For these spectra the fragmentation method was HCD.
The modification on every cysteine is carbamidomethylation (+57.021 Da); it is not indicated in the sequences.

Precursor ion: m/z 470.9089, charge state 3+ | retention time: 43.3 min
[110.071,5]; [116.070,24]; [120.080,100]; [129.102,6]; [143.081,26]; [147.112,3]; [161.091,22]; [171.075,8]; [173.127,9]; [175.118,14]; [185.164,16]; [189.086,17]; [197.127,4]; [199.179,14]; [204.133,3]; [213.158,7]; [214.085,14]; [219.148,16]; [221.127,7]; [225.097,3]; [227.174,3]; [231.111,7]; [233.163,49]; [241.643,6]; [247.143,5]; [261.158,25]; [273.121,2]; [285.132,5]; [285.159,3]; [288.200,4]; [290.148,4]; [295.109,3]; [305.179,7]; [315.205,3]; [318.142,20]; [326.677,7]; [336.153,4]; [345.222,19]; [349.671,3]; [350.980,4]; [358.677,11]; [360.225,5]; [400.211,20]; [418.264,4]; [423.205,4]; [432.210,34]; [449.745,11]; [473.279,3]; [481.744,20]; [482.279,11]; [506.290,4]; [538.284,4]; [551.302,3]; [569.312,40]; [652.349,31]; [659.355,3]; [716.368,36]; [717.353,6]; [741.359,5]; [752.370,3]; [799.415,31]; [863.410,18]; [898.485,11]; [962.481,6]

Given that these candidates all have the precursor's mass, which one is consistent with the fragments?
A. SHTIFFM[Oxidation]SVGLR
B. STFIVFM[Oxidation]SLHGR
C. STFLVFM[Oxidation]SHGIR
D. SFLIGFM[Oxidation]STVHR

(C)

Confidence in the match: 0.99
Ion assignments:
ion	m/z
imm. H	110.071
imm. F	120.080
a2	161.091
b2-18	171.075
y1	175.118
internal LV-28	185.164
b2	189.086
internal LV	213.158
internal VF-28	219.148
internal SH	225.097
internal FL-28	233.163
y4^2	241.643
internal VF	247.143
internal FL	261.158
y5^2	285.159
y2	288.200
internal FM[Oxidation]	295.109
b3-18	318.142
y6-64^2	326.677
b3	336.153
y3	345.222
y6-18^2	349.671
y6^2	358.677
internal FLV	360.225
y7-64^2	400.211
y7-18^2	423.205
y7^2	432.210
y8-64^2	449.745
y8^2	481.744
y4	482.279
y9-64^2	506.290
y9^2	538.284
y5-18	551.302
y5	569.312
y6-64	652.349
y7-64	799.415
y7	863.410
y8-64	898.485
y8	962.481